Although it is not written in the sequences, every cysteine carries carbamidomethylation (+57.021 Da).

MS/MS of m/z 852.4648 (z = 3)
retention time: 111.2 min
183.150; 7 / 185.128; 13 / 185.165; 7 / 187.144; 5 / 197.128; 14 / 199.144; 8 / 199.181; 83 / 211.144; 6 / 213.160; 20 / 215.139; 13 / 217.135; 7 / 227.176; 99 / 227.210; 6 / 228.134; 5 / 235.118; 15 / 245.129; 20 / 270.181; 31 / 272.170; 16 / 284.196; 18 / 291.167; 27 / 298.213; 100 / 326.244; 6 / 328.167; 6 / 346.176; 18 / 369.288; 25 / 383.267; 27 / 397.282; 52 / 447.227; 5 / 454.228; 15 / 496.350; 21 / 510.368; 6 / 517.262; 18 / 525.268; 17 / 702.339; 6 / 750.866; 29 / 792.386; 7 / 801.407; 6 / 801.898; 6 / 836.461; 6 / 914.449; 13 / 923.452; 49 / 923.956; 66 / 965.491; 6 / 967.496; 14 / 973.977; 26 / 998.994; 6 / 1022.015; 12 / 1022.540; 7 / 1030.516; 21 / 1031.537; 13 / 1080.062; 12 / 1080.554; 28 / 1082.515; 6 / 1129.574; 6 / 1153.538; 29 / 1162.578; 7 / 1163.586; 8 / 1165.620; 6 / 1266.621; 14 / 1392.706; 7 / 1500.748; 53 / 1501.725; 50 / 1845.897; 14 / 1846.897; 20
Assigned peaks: y(3) = 291.167, y(4) = 454.228, y(5) = 525.268, y(10) = 1082.515, y(11) = 1153.538, y(12) = 1266.621, y(13)(2+) = 702.339, y(14) = 1500.748, y(14)(2+) = 750.866, y(15)(2+) = 801.407, y(17) = 1845.897, y(17)(2+) = 923.452, y(18)(2+) = 973.977, y(19)(2+) = 1030.516, y(20)(2+) = 1080.062, y(21)(2+) = 1129.574, b(2) = 227.176, b(3) = 298.213, b(4) = 397.282, b(5) = 496.350, y(15)-H2O(2+) = 792.386, y(17)-H2O(2+) = 914.449, y(19)-NH3(2+) = 1022.015, a(2) = 199.181, a(4) = 369.288, internal LA = 185.128, internal VL-CO = 185.165, internal LT-CO = 187.144, internal LT-H2O = 197.128, internal VV = 199.144, internal VL = 213.160, internal LT = 215.139, internal PF-CO = 217.135, internal PH = 235.118, internal PF = 245.129, internal AVV = 270.181, internal LAV = 284.196, internal TPF-H2O = 328.167, internal TPF = 346.176, internal LAVV = 383.267, internal TPFT = 447.227, y(17)(2+) isotope = 923.956, y(20)(2+) isotope = 1080.554, y(17) isotope = 1846.897
Suggested sequence: LLAVVLTPFTPHIADEIAEAYGSK [0.99]
Chemical formula: C119H187N27O35
Monoisotopic mass: 2554.3683 Da
Mass error: +1.7 ppm
Matched intensity: 84%
Cleavages seen: 15 of 23
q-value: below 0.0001
Source protein: Leucine--tRNA ligase (leuS, Q1D366)
Residues: 727-750
Species: Myxococcus xanthus
Residues whose order the peaks leave open: P8-F9, D15-E19, G22-K24

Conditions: The material is from Myxococcus xanthus DK 1622. Conditions of this sample: strain: DK1622 derivative. Digestion: trypsin. The measurements were made on Q Exactive.